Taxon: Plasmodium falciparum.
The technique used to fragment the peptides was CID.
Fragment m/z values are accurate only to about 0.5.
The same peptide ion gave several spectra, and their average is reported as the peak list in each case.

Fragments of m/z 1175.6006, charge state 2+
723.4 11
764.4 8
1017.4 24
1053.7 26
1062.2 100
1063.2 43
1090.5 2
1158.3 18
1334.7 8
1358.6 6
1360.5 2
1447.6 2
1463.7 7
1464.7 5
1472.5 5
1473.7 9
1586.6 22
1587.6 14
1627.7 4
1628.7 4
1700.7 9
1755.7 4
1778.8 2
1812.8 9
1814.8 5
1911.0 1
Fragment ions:
m/z 723.4: y6
m/z 764.4: b7
m/z 1017.4: y8
m/z 1062.2: y18++
m/z 1358.6: y11
m/z 1463.7: b13-NH3
m/z 1464.7: b13-NH3 isotope
m/z 1472.5: y12
m/z 1586.6: y13
m/z 1587.6: y13 isotope
m/z 1627.7: b14
m/z 1628.7: b14 isotope
m/z 1755.7: b15
m/z 1812.8: y15 or b16
Proposed sequence: INPNVLLNNNNLFFQGNNYK, probability 0.90
Mods: none
Formula: C106H160N30O31
Explained intensity: 64%
Bonds covered: 7 of 19
Stretches of unproven order: I1-N2, P3-L7, N10-L12, G16-K20